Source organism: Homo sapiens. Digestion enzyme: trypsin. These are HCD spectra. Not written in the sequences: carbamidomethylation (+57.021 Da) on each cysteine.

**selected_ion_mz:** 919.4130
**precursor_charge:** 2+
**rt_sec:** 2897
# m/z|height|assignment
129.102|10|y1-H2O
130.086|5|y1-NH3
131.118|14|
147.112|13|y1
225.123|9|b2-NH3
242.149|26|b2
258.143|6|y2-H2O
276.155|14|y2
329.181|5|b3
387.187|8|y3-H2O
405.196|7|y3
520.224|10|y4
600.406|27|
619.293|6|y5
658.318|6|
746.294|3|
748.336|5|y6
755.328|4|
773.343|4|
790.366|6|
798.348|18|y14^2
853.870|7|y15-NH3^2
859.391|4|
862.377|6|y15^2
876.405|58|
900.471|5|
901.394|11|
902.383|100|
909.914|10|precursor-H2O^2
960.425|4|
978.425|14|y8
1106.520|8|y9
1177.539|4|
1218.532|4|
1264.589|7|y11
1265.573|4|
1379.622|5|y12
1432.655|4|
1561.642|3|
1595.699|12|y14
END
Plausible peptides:
  LQSEDSAKTEEVDEEK as its M+1 isotope - 90%
Calculated monoisotopic mass: 1835.8272 Da | Explained intensity: 44% | Organism: Homo sapiens | Observed mass: 1836.811 Da (M+1 peak)